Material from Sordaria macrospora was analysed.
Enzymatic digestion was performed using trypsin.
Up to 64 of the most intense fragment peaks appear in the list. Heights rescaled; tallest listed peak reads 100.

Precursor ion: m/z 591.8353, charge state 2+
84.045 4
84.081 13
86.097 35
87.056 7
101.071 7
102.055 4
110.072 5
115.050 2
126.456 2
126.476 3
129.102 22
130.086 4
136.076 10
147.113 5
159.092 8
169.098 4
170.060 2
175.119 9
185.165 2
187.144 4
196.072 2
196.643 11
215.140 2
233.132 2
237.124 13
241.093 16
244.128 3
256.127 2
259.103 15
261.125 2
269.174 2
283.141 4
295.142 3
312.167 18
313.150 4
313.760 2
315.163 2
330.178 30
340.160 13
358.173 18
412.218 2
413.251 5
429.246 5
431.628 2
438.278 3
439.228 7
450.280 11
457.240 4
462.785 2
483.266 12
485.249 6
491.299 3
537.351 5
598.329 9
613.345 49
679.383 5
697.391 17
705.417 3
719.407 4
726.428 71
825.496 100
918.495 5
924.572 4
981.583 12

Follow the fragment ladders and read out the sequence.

For the precursor at m/z 591.8353 in charge state 2+, the neutral mass is 1181.656 Da.

y series read C-terminus first; origin at water plus a proton (19.018):
y1 147.113: +128.095 = K
y3 450.280: +303.167 = tentatively F + R, order unknown
y4 613.345: +163.065 = Y
y5 726.428: +113.083 = L/I
y6 825.496: +99.068 = V
y7 924.572: +99.076 = V
y8 981.583: +57.011 = G
Beyond the last y ion, up to the whole peptide (MH+): 201.08 = tentatively N + S, order unknown

b series, reading in from the N-terminus, initial value a proton (1.007):
b 115.050: +114.043 = maybe N, or G + G
b 259.103: +144.053 = tentatively G + S, order unknown
b 358.173: +99.070 = V
b 457.240: +99.067 = V

b 115.050 plus y 981.583 differs from the neutral mass plus two protons by 87.04 = S

Putting the steps together: (114.043 Da)SGVVLY(303.167 Da)K. This is not a full sequence. Read L as L or I.

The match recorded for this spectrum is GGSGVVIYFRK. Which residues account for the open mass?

GG weighs 114.043, for the gap of 114.043.
FR weighs 303.170, for the gap of 303.167.
The whole peptide comes to 1181.656 Da, against 1181.656 measured.

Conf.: confident, 99%
Fragment assignments: 84.081 = imm. K-NH3, 86.097 = imm. L/I, 87.056 = a2, 115.050 = b2, 129.102 = y1-H2O, 130.086 = y1-NH3, 136.076 = imm. Y, 147.113 = y1, 241.093 = b4-H2O, 244.128 = SGV internal, 259.103 = b4, 330.178 = a5, 340.160 = b5-H2O, 358.173 = b5, 413.251 = y6++, 429.246 = a6, 439.228 = b6-H2O, 450.280 = y3, 457.240 = b6, 462.785 = y7++, 491.299 = y8++, 613.345 = y4, 726.428 = y5, 825.496 = y6, 924.572 = y7, 981.583 = y8